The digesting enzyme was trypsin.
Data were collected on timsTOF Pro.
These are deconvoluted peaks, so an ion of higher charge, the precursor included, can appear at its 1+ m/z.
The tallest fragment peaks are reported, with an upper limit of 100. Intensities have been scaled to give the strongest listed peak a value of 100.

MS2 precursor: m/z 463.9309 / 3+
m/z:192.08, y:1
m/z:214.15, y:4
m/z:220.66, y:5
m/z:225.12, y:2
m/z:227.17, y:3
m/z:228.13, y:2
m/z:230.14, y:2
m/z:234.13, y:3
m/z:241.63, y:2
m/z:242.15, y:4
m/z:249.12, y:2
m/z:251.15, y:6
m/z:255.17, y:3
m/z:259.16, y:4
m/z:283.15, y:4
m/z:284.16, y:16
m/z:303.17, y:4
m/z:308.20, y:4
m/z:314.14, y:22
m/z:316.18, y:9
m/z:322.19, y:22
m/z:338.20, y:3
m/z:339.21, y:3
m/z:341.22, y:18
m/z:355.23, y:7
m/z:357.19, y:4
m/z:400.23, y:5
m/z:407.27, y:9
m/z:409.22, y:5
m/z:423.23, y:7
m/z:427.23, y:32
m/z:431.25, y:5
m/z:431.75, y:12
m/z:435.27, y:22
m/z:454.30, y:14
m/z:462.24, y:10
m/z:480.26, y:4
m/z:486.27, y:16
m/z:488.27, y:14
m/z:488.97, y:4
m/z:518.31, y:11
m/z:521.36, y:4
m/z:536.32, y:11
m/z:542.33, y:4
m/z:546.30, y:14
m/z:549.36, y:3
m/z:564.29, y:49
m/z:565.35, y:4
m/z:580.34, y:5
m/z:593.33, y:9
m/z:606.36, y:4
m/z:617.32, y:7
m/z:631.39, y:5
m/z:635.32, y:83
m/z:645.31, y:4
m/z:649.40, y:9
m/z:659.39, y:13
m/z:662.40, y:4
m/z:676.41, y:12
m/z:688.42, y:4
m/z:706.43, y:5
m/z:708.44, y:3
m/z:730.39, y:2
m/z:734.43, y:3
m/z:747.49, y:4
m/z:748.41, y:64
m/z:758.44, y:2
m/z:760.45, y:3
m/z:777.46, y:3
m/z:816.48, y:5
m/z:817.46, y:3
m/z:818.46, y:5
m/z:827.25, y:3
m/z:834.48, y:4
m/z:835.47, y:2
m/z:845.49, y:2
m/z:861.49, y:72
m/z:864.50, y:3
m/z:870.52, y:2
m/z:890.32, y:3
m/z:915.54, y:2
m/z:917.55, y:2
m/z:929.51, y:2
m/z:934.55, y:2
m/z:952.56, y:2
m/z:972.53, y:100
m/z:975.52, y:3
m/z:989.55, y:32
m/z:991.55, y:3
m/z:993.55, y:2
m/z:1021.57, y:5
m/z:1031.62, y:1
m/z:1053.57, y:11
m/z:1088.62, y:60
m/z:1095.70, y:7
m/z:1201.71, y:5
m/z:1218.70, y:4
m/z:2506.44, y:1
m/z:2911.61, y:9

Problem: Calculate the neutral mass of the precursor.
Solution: The calculation (m/z − 1.00728) × 3 returns 1388.771 Da.

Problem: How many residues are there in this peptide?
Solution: Number of residues: 13.

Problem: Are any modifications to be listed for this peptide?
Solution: None.

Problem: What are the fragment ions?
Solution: 314.14 y3, 427.23 y4, 564.29 y5, 635.32 y6, 748.41 y7, 861.49 y8, 431.25 y8²⁺, 989.55 y9, 1088.62 y10, 1201.71 y11, 409.22 y4-H2O, 617.32 y6-H2O, 730.39 y7-H2O, 972.53 y9-NH3, 486.27 y9-H2O²⁺, 284.16 b3-H2O, 580.34 b11-H2O²⁺, 214.15 int QL-CO, 228.13 int VQ, 242.15 int QL, 251.15 int HL, 322.19 int LAH, 341.22 int LVQ, 355.23 int QLL, 423.23 int AHLT, 435.27 int LLAH, 454.30 int LVQL

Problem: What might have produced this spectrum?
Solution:
- TSLVQLLAHLTGH (prob. 99%)

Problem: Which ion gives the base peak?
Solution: The identity of the m/z 972.53 peak is y9-NH3: the last 9 residues (QLLAHLTGH), charge 1+ after loss of ammonia.

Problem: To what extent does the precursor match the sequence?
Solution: Error -4.8 ppm vs. calculated m/z 463.9331.

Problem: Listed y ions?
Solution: y3, y4, y5, y6, y7, y8, y9, y10 and y11.